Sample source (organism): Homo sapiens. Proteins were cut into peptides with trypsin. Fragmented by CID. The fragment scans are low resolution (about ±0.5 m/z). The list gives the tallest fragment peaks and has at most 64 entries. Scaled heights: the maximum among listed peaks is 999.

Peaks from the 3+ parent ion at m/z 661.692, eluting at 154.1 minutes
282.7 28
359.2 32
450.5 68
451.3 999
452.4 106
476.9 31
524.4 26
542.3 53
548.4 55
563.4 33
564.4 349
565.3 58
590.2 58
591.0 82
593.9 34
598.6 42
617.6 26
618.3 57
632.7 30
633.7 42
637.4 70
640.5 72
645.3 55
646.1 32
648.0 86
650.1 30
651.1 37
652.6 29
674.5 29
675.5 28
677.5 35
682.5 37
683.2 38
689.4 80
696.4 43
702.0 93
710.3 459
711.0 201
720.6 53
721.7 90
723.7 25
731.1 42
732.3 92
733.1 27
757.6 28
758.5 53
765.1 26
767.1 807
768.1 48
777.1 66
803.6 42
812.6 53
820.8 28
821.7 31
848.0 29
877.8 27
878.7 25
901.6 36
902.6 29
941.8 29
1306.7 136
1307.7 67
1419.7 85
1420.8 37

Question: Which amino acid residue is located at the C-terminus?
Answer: Residue: lysine (K).

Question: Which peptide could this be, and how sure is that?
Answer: NLNSLFNNMEELIK[TMTpro] [99%]

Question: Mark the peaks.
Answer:
282.7	y2++
451.3	y1
452.4	y1 13C
542.3	b5
564.4	y2
565.3	y2 13C
591.0	y7++
648.0	y8++
677.5	y3
689.4	b6
710.3	b12++
721.7	y9++
767.1	b13++
821.7	y11++
1306.7	b11
1307.7	b11 13C
1419.7	b12
1420.8	b12 13C

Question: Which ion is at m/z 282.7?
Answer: Assignment for m/z 282.7: y2++, i.e. the last 2 residues (IK), charge 2+.

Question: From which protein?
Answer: Kinesin-like protein KIF11 (KIF11, P52732), residues 537 to 550.

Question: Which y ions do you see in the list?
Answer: y1, y2, y3, y7, y8, y9 and y11.